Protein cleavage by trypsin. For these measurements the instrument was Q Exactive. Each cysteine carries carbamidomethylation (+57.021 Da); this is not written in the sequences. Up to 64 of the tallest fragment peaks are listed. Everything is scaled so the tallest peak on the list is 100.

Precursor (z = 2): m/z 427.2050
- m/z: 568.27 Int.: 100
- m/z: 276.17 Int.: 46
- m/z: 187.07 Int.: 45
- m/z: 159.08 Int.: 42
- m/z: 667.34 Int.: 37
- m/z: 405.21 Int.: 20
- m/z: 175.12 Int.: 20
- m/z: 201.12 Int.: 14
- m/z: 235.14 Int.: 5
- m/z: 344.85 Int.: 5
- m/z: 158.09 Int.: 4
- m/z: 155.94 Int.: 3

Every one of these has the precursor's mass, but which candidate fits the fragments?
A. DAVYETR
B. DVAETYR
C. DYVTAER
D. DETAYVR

Answer: A

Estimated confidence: 99%
Identified fragments: 568.27 -> y4, 276.17 -> y2, 187.07 -> b2, 159.08 -> a2, 667.34 -> y5, 405.21 -> y3, 175.12 -> y1, 158.09 -> y1-17